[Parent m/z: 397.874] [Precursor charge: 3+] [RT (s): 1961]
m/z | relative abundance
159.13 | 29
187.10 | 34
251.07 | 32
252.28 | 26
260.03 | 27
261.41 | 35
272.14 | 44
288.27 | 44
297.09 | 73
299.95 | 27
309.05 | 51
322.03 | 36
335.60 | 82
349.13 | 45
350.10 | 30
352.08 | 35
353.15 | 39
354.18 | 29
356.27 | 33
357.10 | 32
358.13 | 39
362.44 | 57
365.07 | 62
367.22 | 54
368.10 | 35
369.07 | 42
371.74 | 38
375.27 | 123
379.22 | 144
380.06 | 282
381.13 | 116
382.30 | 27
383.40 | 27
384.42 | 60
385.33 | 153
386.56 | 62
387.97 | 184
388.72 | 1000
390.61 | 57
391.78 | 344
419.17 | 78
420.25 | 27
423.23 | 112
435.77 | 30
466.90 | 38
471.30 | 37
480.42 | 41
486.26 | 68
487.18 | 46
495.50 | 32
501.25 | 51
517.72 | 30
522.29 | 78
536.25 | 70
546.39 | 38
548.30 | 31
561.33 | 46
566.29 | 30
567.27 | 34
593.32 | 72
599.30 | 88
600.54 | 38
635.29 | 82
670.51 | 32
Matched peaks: 423.23 [y3] | 522.29 [y4] | 593.32 [y5] | 388.72 [y7++] | 486.26 [b4] | 599.30 [b5] | 335.60 [b6++] | 385.33 [b7++] | 391.78 [precursor-H2O+++]
Leading candidate: REEAIAVTM(ox)R (confidence 0.95)
PTMs: oxidation on M9; Chemical formula: C48H86N16O17S; Monoisotopic mass: 1190.6078 Da; Explained intensity: 41%; Backbone bonds with an ion: 5 of 9; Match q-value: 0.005; Protein: E3 ubiquitin-protein ligase UBR5 (UBR5, O95071); Observed mass: 1190.600 Da; Order taken from the database: R1-E3, T8-R10

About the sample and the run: Species of origin: Homo sapiens. The peptides result from digestion with trypsin. Mass spectrometer LTQ Orbitrap Velos, fragmentation CID. The fragment scans are low resolution (about ±0.5 m/z).